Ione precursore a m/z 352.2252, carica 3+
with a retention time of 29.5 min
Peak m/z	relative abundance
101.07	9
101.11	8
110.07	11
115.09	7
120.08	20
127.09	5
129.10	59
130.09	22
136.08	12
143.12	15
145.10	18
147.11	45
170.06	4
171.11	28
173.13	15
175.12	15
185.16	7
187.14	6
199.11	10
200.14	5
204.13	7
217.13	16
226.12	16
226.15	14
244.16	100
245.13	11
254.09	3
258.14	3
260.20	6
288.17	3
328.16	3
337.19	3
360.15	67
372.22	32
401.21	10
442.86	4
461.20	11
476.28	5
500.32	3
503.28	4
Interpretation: TAGLVLKPQK
Confidence in the match: fairly confident
Could also be: none
PTMs: none | Molecular formula: C48H87N13O13 | Calculated monoisotopic mass: 1053.6546 Da | Precursor mass error: -0.8 ppm | Share of listed intensity explained: 31% | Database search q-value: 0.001 | From protein: Fibronectin type-III domain-containing protein (HMPREF9195_00686, A0AA87NTW4) | Neutral mass: 1053.654 Da
Labelled peaks: 101.07 is Q immonium; 101.11 is K immonium; 129.10 is y1-H2O; 130.09 is y1-NH3; 145.10 is a2; 147.11 is y1; 258.14 is y2-NH3; 372.22 is y3; 500.32 is y4

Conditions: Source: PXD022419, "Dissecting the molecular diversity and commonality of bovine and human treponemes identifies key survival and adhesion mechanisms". The sample: material: cell pellet. Enzymatic digestion was performed using trypsin. Tandem mass spectra were obtained on Q Exactive.